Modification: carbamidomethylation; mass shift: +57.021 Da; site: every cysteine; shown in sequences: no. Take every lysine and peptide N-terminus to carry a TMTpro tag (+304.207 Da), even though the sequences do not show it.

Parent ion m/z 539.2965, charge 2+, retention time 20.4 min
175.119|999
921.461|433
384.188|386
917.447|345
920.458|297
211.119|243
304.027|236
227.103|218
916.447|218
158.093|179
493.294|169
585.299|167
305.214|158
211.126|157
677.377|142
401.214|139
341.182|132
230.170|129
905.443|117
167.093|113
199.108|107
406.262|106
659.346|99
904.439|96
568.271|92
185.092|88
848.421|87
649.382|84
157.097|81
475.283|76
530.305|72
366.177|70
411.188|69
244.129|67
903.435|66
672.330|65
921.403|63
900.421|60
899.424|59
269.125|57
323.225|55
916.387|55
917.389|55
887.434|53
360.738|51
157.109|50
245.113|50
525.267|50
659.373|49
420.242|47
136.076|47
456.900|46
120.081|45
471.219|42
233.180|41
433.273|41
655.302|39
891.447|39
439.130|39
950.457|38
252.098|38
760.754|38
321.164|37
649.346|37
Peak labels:
- y1, 175.119
- y3, 401.214
- y5, 585.299
- y6, 672.330
- b1, 406.262
- b2, 493.294
- b4, 677.377
- y1-H2O, 157.109
- y1-NH3, 158.093
- y3-NH3, 384.188
- y4-NH3, 471.219
- y5-NH3, 568.271
- y6-NH3, 655.302
- b2-H2O, 475.283
- b4-H2O, 659.373
- a4, 649.382
- internal PSPE, 411.188
- cleaved tag, 305.214
Leading candidate: TSPSPER (fairly confident)
Molecular formula: C39[13C]7H77N11[15N]2O16
Calculated monoisotopic mass: 1076.5787 Da
Matched intensity: 40%
Bonds covered: 4 of 6
Protein match: Trim14 protein (Trim14, B2RYH2)
Location: 251-257
Protein's organism: Rattus norvegicus
Observed mass: 1076.578 Da
Order not shown by the fragments: P3-S4, P5-E6

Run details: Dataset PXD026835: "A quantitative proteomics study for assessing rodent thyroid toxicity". The sample was prepared from Rattus norvegicus. Experimental condition: strain: Wistar (RjHan:WI), male; material: liver; fraction: 2. Digestion protease: trypsin. Fragmentation by HCD; spectra measured on Q Exactive HF.